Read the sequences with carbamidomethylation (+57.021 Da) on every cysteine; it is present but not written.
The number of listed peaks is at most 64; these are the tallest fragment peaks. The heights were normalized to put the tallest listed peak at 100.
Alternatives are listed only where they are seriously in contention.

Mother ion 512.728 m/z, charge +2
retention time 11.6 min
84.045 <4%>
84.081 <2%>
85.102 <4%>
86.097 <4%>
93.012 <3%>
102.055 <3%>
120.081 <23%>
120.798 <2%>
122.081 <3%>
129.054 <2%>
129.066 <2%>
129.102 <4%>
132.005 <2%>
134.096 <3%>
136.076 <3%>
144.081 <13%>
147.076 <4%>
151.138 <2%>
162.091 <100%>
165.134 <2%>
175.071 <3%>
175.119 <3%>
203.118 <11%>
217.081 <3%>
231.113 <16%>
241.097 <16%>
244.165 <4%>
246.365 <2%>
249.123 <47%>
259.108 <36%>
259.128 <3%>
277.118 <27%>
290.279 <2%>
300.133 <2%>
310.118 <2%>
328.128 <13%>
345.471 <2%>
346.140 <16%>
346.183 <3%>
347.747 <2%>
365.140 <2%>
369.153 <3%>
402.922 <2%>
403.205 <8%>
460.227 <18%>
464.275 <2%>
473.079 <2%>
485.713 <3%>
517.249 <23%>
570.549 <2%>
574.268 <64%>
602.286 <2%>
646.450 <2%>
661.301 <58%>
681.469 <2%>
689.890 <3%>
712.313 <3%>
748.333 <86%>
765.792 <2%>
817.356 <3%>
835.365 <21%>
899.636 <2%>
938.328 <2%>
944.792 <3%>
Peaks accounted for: Imm-F (120.081); int SS-CO (147.076); a1 (162.091); int SS (175.071); y1 (175.119); a2 (249.123); b2-H2O (259.108); y7(2+) (259.128); b2 (277.118); b3-H2O (346.140); y4 (346.183); y5 (403.205); y6 (460.227); y7 (517.249); y8 (574.268); y9 (661.301); y10 (748.333); y11-H2O (817.356); y11 (835.365)
Sequence: [+42.0106]-FSSSGGGGGGGR 99%
Calculated monoisotopic mass: 1023.4370 Da
Share of listed intensity explained: 76%
Bond coverage: 9 of 11
Order not shown by the fragments: none

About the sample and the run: Taxon: Homo sapiens. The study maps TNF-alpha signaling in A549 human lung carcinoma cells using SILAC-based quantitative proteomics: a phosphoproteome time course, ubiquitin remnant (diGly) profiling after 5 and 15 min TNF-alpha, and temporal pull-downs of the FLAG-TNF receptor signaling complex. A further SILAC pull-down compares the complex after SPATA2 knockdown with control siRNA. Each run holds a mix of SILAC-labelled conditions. Enzyme: trypsin. Fragmentation = HCD.